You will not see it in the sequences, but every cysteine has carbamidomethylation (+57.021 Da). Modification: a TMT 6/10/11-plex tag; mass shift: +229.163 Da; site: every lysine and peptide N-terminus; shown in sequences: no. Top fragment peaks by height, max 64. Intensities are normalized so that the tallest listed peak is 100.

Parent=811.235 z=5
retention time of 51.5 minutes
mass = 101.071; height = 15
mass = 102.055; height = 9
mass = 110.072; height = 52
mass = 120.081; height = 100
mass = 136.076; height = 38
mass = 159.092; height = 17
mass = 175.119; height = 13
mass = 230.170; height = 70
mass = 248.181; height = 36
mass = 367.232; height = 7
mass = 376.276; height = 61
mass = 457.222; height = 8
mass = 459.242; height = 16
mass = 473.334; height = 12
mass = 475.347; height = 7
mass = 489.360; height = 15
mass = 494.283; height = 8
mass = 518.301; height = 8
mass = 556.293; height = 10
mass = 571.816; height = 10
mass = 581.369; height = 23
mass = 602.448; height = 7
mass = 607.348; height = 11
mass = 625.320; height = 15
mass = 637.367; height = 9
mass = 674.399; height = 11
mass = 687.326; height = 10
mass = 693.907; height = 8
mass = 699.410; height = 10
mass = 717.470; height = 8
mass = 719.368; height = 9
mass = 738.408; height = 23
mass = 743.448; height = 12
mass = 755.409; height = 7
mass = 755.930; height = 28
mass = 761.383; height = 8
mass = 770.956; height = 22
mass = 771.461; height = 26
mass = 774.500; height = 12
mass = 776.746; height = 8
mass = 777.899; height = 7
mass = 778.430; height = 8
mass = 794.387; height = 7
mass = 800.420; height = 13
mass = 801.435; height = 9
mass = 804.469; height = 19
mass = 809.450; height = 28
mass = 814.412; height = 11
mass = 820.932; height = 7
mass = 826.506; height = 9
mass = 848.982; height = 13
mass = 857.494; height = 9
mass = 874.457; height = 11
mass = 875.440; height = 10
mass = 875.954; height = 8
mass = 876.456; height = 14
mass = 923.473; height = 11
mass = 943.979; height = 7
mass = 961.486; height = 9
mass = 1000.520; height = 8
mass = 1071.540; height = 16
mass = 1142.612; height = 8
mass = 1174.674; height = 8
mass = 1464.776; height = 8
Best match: TYMLAFDVNDEKNWGLSVYADKPETTK
Est. probability: 0.90
Lower-ranked matches: n/a
Mods: only the fixed ones
Intensity explained: 47%
Bonds covered: 12 of 26
Stretches of unproven order: T1-Y2, F6-D7, V8-N13, W14-L16, S17-V18, A20-D21, P23-T26
Peak annotations: 102.06 -> imm(E), 120.08 -> imm(F), 136.08 -> imm(Y), 159.09 -> imm(W), 230.17 -> cleaved tag, 376.28 -> y1, 494.28 -> b2, 581.37 -> y6^2, 625.32 -> b3, 674.40 -> y8^2, 738.41 -> b4, 755.93 -> y9^2, 804.47 -> y5, 809.45 -> b5, 848.98 -> y11^2, 1000.52 -> b13^2, 1071.54 -> b7

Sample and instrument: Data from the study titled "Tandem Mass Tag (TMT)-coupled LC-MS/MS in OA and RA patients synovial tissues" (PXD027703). Biological source: Homo sapiens. Conditions of this sample: run type: fraction series; material: synovial tissue; mixed groups: rheumatoid arthritis pools and osteoarthritis pools; extract: high pH reversed-phase peptide fraction. Enzyme: trypsin. Instrument: Q Exactive; fragmentation: HCD.